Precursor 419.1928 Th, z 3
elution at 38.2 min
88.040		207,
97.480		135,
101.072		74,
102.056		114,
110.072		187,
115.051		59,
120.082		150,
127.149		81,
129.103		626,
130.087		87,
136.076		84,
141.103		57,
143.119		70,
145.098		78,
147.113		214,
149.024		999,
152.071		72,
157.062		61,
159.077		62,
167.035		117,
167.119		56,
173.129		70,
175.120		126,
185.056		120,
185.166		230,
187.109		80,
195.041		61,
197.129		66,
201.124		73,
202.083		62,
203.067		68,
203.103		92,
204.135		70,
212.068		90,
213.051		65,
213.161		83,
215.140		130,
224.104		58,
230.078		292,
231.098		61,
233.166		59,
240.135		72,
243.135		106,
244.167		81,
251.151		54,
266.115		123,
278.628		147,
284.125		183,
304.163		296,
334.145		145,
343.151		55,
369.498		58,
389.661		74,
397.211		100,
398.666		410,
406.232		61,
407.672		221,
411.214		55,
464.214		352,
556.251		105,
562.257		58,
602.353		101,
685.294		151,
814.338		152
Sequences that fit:
#1 DNVLEEHDER [99%]
Modifications: none
Chemical formula: C50H78N16O22
Precursor error: +7.1 ppm
Share of listed intensity explained: 37%
Backbone bonds with an ion: 7 of 9
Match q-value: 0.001
Neutral mass: 1254.557 Da
Peak annotations: y6-H2O^2 at 398.67, y7^2 at 464.21, y2 at 304.16, b2 at 230.08, y6^2 at 407.67, a1 at 88.04, imm H at 110.07, y6 at 814.34, y5 at 685.29, y4^2 at 278.63, y5-H2O^2 at 334.15, y1 at 175.12, imm E at 102.06, y4 at 556.25, b2-H2O at 212.07, b2-NH3 at 213.05, a2 at 202.08, y9-NH3^2 at 562.26, y5^2 at 343.15

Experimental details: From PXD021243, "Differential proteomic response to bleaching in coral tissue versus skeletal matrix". Sample conditions: organism: Montipora capitata; material: skeletal matrix; treatment: non-bleached. The protein sample was treated with trypsin for digestion. These are HCD spectra acquired on Q Exactive.